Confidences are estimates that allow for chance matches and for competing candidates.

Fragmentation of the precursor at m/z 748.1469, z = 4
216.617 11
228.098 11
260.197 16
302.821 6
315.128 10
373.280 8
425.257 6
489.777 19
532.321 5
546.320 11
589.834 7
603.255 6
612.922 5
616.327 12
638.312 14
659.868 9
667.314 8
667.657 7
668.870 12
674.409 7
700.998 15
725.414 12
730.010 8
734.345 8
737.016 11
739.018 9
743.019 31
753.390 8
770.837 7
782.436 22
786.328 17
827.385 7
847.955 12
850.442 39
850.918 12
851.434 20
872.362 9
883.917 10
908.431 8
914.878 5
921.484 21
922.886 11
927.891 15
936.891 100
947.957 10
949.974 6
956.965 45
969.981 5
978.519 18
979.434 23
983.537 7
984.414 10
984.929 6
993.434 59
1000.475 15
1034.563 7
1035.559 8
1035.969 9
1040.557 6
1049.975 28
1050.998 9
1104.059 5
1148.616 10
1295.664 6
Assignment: LKNRHSLEISSALNMFNIAPHGPDISK (prob. 0.99)
Chemical formula: C131H213N39O39S
Calculated mass: 2988.5604 Da
Backbone bonds with an ion: 14 of 26
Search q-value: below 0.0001
From protein: E3 ubiquitin-protein ligase MYCBP2 (Mycbp2, Q7TPH6)
Protein positions: 3157-3183
Organism: Mus musculus
Annotation: b7++ (425.257) | b8++ (489.777) | b9++ (546.320) | b10++ (589.834) | y6+ (616.327) | b12-H2O++ (659.868) | b12++ (668.870) | b13++ (725.414) | y7+ (753.390) | b14++ (782.436) | b15++ (847.955) | y8+ (850.442) | y9+ (921.484) | y18++ (949.974) | b17++ (978.519) | y10+ (1034.563) | y10+ isotope (1035.559) | y11+ (1148.616) | y12+ (1295.664)

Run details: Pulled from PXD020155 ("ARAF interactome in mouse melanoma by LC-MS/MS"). The sample was sourced from Mus musculus. Sample conditions: strain: NRAS-mutated mouse melanoma cells; material: cultured melanoma cells; medium: HAM F-12 with 10% fetal bovine serum; extract: anti-ARAF immunoprecipitation, on-bead tryptic digest. The peptides come from proteins digested with trypsin. Fragmentation by HCD; spectra measured on Q Exactive HF-X.